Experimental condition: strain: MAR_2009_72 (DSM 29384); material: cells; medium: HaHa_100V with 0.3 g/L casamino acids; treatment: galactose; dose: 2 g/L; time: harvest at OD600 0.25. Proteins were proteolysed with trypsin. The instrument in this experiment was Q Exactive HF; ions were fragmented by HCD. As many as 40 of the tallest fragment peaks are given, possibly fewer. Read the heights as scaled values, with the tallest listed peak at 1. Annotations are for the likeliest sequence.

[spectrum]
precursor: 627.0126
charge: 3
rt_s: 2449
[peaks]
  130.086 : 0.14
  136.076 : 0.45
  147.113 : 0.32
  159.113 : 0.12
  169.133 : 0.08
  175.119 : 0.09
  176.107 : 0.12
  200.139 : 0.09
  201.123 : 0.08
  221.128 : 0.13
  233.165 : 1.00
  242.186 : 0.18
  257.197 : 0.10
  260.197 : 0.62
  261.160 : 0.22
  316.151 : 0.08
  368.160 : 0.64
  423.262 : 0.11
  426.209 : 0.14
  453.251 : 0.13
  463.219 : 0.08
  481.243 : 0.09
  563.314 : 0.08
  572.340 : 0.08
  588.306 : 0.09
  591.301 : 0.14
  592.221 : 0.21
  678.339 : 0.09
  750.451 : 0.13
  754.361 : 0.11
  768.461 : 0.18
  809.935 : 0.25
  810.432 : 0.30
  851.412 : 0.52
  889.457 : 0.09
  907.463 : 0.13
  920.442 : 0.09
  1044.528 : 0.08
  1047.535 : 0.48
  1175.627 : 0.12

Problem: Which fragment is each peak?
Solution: 233.165 [a2] | 260.197 [y2] | 851.412 [y7] | 1047.535 [y9] | 136.076 [immonium Y] | 147.113 [y1] | 810.432 [y14(2+) isotope] | 809.935 [y14(2+)] | 261.160 [b2] | 592.221 [internal PYSED] | 242.186 [y2-18] | 426.209 [y7(2+)] | 130.086 [y1-17] | 591.301 [y5] | 1175.627 [y10] | 754.361 [y6] | 257.197 [internal KK] | 463.219 [b4] | 316.151 [internal ISD] | 201.123 [internal IS]

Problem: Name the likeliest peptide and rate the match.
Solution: FISDIKKPVPYSEDIK
ID confidence: high, 99%

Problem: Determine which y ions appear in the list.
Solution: y1, y2, y5, y6, y7, y9, y10 and y14.

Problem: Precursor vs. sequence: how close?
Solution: The deviation from the calculated m/z of 627.0119 is +1.1 ppm.